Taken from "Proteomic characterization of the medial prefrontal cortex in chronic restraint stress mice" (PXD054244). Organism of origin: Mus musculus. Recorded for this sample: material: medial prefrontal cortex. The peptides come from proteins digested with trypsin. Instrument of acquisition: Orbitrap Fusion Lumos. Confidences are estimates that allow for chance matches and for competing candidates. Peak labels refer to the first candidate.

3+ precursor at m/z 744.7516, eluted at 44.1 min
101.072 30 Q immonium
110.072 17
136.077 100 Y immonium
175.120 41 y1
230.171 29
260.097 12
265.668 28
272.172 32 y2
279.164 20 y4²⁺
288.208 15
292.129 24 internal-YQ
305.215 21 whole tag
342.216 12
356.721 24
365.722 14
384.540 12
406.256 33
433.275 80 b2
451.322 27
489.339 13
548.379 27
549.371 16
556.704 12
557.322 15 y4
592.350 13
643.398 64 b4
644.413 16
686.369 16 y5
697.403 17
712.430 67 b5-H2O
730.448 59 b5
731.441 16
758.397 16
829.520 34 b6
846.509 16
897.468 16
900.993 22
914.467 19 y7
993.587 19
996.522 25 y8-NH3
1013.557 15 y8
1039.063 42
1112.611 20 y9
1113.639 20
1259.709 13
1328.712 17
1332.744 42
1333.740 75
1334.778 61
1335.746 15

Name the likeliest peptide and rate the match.
[TMTpro]-GAPISVYQVVVEEERPR (near certain)

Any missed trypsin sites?
Zero missed sites.

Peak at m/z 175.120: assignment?
What appears at m/z 175.120 is y1, namely the last residue (R), charge 1+.

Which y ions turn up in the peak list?
y1, y2, y4, y5, y7, y8 and y9.